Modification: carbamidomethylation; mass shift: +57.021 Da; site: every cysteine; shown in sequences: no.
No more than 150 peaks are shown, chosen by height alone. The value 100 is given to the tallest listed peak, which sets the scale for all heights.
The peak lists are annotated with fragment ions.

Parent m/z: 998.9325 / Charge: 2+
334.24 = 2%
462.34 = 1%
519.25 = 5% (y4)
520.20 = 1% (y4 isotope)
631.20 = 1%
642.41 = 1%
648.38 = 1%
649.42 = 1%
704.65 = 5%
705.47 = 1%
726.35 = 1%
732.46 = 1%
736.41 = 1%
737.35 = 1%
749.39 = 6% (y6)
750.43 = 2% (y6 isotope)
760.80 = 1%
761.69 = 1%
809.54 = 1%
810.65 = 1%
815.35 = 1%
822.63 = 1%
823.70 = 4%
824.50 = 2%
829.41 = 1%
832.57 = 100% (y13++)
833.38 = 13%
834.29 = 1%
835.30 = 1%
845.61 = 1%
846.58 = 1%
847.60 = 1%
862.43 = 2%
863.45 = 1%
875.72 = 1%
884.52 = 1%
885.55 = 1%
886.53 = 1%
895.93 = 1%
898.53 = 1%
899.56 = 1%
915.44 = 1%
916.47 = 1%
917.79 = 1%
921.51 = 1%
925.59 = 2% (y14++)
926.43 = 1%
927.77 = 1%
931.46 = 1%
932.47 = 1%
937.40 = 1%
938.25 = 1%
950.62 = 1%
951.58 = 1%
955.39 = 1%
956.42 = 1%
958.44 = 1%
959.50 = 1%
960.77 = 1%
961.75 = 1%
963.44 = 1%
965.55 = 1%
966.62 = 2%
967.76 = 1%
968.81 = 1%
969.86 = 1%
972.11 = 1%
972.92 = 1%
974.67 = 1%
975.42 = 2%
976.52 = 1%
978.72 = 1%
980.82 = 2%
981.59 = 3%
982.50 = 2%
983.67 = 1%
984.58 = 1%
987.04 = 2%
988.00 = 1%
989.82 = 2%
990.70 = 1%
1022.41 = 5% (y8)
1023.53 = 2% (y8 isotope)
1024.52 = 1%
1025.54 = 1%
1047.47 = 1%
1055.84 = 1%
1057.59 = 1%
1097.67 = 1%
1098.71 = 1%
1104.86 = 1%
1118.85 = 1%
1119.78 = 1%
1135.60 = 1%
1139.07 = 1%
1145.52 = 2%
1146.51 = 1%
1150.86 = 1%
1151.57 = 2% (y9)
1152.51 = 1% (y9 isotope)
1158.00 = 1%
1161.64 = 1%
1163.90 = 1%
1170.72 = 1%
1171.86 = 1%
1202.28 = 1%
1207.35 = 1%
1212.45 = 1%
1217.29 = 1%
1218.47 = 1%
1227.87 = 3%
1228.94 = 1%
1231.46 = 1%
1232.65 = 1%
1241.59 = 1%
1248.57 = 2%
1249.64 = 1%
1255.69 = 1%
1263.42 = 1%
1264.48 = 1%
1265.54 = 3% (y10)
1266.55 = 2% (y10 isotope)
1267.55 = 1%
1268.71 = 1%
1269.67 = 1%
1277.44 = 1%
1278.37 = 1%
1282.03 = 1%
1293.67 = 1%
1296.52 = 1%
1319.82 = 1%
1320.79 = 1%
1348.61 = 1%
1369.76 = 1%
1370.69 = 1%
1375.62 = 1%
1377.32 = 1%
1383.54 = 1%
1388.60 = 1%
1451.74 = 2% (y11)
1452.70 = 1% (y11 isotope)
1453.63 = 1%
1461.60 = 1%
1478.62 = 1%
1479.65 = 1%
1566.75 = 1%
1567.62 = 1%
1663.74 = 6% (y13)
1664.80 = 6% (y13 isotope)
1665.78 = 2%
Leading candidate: FWPDWNECITEGWTR [99%]
PTMs: only the fixed ones
Chemical formula: C92H121N23O26S
Precursor error: -3.5 ppm
Intensity explained: 49%
Cleavages seen: 8 of 14
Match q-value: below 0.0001
Observed mass: 1995.850 Da
Order taken from the database: P3-D4, C8-I9, T10-E11, G12-R15

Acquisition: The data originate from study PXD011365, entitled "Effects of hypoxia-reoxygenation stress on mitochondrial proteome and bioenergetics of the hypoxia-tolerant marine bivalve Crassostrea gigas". Derived from Magallana gigas. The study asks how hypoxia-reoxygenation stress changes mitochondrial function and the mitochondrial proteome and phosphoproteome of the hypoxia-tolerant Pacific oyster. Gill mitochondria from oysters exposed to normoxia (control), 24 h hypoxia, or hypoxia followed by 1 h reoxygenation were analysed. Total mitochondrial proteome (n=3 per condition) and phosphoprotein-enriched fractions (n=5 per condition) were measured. Experimental condition: material: gill mitochondria; extract: phosphoprotein-enriched mitochondrial proteins. Digestion: trypsin. Expect fragment mass errors of up to 0.5 m/z.